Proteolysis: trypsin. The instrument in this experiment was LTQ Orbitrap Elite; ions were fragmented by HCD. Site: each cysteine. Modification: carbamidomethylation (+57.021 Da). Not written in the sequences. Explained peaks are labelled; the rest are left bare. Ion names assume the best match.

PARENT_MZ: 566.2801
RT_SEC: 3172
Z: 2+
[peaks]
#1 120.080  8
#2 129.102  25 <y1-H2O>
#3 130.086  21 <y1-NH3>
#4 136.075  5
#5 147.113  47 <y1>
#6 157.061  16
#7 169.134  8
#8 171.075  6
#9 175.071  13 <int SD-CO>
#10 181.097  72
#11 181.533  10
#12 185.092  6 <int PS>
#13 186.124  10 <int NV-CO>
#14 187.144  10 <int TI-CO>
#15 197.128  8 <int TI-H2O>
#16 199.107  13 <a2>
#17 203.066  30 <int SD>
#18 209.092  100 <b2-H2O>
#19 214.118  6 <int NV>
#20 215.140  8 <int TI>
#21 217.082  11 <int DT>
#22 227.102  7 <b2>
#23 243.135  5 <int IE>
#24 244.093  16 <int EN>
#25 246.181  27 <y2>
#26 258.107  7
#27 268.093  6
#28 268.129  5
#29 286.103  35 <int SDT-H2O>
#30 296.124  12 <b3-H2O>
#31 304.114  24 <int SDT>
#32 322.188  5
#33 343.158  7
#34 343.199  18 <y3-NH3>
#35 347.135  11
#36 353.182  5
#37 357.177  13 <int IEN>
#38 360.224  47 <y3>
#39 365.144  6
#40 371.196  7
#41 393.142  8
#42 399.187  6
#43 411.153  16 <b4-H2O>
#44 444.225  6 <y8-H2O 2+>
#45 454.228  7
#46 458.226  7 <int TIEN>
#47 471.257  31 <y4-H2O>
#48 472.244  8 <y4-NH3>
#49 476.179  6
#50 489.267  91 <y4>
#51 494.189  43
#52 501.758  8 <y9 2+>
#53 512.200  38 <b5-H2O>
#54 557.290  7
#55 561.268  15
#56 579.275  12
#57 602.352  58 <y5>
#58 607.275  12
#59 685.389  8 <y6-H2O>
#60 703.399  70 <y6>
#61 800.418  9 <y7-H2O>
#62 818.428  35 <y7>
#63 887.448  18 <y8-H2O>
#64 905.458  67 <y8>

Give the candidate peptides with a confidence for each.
{"EPSDTIENVK": 0.99}